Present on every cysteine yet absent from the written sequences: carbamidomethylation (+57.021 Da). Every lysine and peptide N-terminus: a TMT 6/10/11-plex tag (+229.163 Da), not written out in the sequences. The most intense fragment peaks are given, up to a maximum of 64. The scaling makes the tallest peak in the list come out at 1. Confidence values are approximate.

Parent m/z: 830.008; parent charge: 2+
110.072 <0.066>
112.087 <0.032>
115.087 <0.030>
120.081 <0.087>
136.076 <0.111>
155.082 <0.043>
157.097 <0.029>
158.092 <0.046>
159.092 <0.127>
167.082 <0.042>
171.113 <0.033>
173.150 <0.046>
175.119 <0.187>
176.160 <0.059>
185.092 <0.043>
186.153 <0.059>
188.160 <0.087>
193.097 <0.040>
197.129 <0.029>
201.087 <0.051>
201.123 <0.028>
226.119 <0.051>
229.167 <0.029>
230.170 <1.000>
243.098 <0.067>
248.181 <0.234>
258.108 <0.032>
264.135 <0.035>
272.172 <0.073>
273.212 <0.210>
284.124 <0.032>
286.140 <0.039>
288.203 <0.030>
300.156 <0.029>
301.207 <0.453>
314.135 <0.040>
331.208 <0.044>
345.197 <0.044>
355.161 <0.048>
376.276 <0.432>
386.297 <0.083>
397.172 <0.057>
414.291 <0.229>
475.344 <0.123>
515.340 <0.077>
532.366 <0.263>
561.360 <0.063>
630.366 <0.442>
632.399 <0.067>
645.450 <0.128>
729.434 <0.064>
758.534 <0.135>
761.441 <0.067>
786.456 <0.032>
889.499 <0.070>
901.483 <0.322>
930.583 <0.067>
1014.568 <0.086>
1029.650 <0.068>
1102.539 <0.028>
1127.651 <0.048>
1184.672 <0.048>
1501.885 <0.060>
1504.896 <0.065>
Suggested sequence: ALTDVGDILGVK
Match probability: 99%
Monoisotopic mass: 1658.0020 Da | Matched intensity: 64% | Bonds covered: 11 of 11 | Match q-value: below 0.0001 | Protein: Lysine--tRNA ligase (lysS, Q31KH4) | Location: 106-117 | Neutral mass: 1658.001 Da | Order not fixed by the main ion series: none
Fragment matches: 230.170 whole tag | 301.207 b1 | 630.366 b4 | 376.276 y1 | 901.483 b7 | 532.366 y3 | 414.291 b2 | 273.212 a1 | 758.534 y5 | 645.450 y4 | 475.344 y2 | 1014.568 b8 | 386.297 a2 | 515.340 b3 | 1029.650 y8 | 930.583 y7 | 729.434 b5 | 1184.672 b10 | 1127.651 b9 | 286.140 internal-GDI | 171.113 internal-LG | 786.456 b6 | 157.097 internal-VG

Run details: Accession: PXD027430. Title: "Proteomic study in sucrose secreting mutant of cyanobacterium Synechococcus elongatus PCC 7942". The biological material was derived from Synechococcus elongatus PCC 7942 = FACHB-805. Sample details: strain: PCC 7942. Digestion of the proteins employed trypsin. Recorded on Q Exactive HF.